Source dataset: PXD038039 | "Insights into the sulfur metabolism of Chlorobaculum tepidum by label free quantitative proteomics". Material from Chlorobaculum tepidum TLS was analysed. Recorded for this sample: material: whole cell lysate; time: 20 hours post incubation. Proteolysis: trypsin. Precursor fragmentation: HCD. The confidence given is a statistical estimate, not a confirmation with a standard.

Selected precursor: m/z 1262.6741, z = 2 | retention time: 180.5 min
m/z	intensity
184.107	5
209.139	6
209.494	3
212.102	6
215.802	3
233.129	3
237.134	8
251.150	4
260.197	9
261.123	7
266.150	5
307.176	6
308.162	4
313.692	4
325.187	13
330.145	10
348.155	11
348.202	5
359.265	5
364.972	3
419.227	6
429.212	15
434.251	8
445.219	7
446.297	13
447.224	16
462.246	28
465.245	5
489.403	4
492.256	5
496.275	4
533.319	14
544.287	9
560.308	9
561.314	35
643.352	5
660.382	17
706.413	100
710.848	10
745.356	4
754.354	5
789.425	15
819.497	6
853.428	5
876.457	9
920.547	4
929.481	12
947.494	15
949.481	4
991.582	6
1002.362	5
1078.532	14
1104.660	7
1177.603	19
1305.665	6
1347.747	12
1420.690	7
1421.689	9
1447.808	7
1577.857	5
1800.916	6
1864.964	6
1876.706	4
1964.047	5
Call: NPLHVVESAMVGADIATIPYSVIK 99%
Theoretical neutral mass: 2523.3407 Da
Mass error: -2.8 ppm
Source protein: Probable transaldolase (tal, Q8KGF8)
Species: Chlorobaculum tepidum
Observed mass: 2523.334 Da
Order not fixed by the main ion series: N1-P2, G12-A13, P19-Y20, I23-K24
Assignments: 184.107 [a2] | 209.139 [int. HV-CO] | 212.102 [b2] | 233.129 [int. PY-CO] | 237.134 [int. HV] | 251.150 [int. LH] | 260.197 [y2] | 261.123 [int. PY] | 307.176 [b3-H2O] | 308.162 [b3-NH3] | 325.187 [b3] | 330.145 [int. PYS-H2O] | 348.155 [int. PYS] | 348.202 [int. PLH] | 359.265 [y3] | 434.251 [a4] | 445.219 [b4-NH3] | 446.297 [y4] | 447.224 [int. PYSV] | 462.246 [b4] | 465.245 [int. HVVE] | 533.319 [a5] | 544.287 [b5-NH3] | 560.308 [int. PYSVI] | 561.314 [b5] | 643.352 [b6-NH3] | 660.382 [b6] | 706.413 [y6] | 710.848 [b14^2] | 789.425 [b7] | 819.497 [y7] | 853.428 [b17^2] | 876.457 [b8] | 920.547 [y8] | 929.481 [b9-H2O] | 947.494 [b9] | 991.582 [y9] | 1078.532 [b10] | 1104.660 [y10] | 1177.603 [b11] | 1305.665 [b13] | 1347.747 [y13] | 1420.690 [b14] | 1421.689 [b14 M+1] | 1577.857 [y15] | 1800.916 [b18-H2O] | 1864.964 [y18] | 1964.047 [y19]